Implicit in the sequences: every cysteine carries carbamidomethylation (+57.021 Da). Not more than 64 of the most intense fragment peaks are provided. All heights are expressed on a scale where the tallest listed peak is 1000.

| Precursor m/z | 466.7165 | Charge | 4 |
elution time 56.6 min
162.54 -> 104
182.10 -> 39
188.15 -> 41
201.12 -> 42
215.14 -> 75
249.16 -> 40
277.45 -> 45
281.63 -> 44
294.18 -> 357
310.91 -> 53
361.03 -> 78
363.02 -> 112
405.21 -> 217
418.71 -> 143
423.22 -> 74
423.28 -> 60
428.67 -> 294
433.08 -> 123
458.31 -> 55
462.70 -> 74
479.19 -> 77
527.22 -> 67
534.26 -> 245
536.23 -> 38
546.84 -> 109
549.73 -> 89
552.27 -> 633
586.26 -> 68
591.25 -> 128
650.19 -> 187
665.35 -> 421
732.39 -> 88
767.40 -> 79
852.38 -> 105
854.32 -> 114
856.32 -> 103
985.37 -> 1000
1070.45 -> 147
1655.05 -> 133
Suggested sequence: MDKDHNDEITLEEFK
Confidence: near certain
Formula: C79H122N20O30S; Calculated monoisotopic mass: 1862.8356 Da; Precursor error: +0.7 ppm; Explained intensity: 62%; Bond coverage: 7 of 14; Stretches of unproven order: M1-D7, F14-K15
Fragment ions: 215.14 [internal-IT] | 294.18 [y2] | 405.21 [y3-H2O] | 423.22 [y3] | 428.67 [b7(2+)] | 534.26 [y4-H2O] | 549.73 [b9(2+)] | 552.27 [y4] | 591.25 [b10-H2O(2+)] | 665.35 [y5] | 856.32 [b7] | 985.37 [b8]

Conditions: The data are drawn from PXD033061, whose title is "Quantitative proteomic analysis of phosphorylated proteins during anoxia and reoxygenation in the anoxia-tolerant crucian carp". Species: Carassius carassius. Conditions of this sample: material: brain; extract: phosphopeptides (TiO2 enrichment). The protein sample was treated with trypsin for digestion. Spectrometer: Q Exactive.